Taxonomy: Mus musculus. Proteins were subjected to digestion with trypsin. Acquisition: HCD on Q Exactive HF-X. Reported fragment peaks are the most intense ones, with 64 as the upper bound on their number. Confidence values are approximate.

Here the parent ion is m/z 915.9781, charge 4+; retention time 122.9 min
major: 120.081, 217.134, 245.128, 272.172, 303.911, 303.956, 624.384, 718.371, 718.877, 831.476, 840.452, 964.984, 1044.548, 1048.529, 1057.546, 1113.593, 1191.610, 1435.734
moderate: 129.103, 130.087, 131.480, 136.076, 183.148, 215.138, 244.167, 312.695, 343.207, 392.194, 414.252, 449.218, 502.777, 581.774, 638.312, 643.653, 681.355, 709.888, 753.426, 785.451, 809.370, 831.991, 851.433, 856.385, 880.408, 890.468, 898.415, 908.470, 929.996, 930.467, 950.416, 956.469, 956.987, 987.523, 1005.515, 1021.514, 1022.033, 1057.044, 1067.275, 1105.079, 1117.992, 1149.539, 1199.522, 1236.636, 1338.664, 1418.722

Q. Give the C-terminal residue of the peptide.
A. R, that is, arginine.

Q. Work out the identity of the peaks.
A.
m/z 964.98: b17^2
m/z 624.38: y6
m/z 1044.55: y10
m/z 718.88: y13^2 iso1
m/z 1113.59: b20^2
m/z 1435.73: y13
m/z 718.37: y13^2
m/z 1057.55: b19^2 iso1
m/z 245.13: internal-PF
m/z 120.08: immonium F
m/z 840.45: y8
m/z 217.13: internal-PF-CO
m/z 272.17: y2
m/z 1191.61: y11
m/z 1048.53: b19-NH3^2
m/z 1057.04: b19^2
m/z 136.08: immonium Y
m/z 753.43: y7
m/z 343.21: y3
m/z 681.36: b18^3
m/z 987.52: y9
m/z 449.22: internal-PFFG
m/z 1338.66: y12
m/z 1021.51: b18^2
m/z 392.19: internal-PFF
m/z 956.47: b17-NH3^2
m/z 890.47: b8
m/z 1105.08: b20-NH3^2
m/z 851.43: b15^2
m/z 312.70: y6^2
m/z 1005.52: b9
m/z 1418.72: y13-NH3
m/z 643.65: b17^3
m/z 414.25: y4

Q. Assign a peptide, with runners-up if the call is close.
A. {"VVQGHQQLDSYKNGFLNLALPFFGFSEPLAAPR": "99%"}

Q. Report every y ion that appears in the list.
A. y2, y3, y4, y6, y7, y8, y9, y10, y11, y12 and y13.

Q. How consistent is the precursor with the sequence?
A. The error is -1.5 ppm relative to the theoretical m/z of 915.9795.